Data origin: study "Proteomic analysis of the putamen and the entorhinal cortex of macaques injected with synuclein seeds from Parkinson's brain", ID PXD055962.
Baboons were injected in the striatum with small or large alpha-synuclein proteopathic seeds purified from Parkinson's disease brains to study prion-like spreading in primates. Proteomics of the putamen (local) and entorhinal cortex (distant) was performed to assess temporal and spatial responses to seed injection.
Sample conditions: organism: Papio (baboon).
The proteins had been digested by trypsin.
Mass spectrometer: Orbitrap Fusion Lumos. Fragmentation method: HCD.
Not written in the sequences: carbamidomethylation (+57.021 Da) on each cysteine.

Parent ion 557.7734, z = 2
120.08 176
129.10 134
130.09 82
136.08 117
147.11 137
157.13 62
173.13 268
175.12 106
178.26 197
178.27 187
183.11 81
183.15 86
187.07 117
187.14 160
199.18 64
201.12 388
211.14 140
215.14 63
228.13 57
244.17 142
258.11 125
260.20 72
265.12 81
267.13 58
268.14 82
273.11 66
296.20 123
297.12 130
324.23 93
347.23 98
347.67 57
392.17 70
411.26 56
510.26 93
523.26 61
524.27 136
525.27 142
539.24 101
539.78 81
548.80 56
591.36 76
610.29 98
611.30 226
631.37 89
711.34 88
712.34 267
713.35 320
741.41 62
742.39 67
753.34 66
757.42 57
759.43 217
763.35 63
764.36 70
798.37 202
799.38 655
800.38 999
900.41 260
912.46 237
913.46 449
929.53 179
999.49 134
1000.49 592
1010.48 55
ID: LTFNEEAYK (prob. 90%)
Mods: none
Formula: C51H75N11O17
Mass error: -1.8 ppm
Cleavages seen: 4 of 8
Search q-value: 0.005
Source protein: Protein HTATIP2 (HTATIP2, A0A096MKP7)
Position in protein: 88-96
Order not fixed by the main ion series: L1-T2, N4-E5, E6-Y8
Interpreted peaks: 120.08 [F immonium]; 129.10 [y1-18]; 130.09 [y1-17]; 136.08 [Y immonium]; 147.11 [y1]; 187.14 [a2]; 215.14 [b2]; 510.26 [y4]; 753.34 [y6]; 900.41 [y7]
Apparently also in the isolation window: ISISTSGGSFR/2 at m/z 556.29, with 175.12 [y1]; 201.12 [b2]; 523.26 [y5]; 610.29 [y6]; 711.34 [y7]; 798.37 [y8]